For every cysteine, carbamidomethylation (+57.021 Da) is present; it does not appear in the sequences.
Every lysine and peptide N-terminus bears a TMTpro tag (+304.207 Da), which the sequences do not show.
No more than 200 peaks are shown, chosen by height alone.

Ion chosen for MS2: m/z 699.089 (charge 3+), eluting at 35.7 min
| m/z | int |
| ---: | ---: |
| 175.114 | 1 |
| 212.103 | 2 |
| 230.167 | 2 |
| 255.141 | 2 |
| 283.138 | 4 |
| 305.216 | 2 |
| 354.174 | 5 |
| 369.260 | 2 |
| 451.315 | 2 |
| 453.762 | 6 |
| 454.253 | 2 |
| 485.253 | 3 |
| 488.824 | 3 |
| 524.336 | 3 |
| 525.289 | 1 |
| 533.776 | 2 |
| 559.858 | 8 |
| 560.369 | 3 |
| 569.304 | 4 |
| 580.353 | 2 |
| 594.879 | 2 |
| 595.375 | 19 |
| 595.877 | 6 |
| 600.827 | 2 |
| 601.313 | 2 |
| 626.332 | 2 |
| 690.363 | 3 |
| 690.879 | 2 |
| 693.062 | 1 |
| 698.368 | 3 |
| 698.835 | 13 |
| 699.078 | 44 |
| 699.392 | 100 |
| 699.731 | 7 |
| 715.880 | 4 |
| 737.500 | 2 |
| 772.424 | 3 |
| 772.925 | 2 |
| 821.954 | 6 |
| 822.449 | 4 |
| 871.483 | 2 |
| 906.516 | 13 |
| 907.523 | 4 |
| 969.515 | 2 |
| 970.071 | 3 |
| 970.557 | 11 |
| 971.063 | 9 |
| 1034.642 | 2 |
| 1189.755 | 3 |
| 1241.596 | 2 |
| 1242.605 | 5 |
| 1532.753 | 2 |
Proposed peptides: {"KPAAAAAPGTAEK": "99%"}
Formula: C75[13C]21H162N18[15N]6O26
Theoretical neutral mass: 2094.2619 Da
Matched intensity: 21%
Marked peaks:
b1++	369.260
y1+	451.315
y6++	453.762
b4++	488.824
b5++	524.336
b6++	559.858
y2+	580.353
b7++	595.375
b7++ isotope	595.877
b1+	737.500
y6+	906.516
y6+ isotope	907.523
b7+	1189.755

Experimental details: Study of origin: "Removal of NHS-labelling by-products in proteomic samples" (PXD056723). Species in the dataset: Homo sapiens and Bos taurus. Conditions of this sample: strain: Expi293; material: cell line tryptic peptides; treatment: Tris quench. The protease used was trypsin. MS/MS on Orbitrap Ascend, fragmentation by HCD.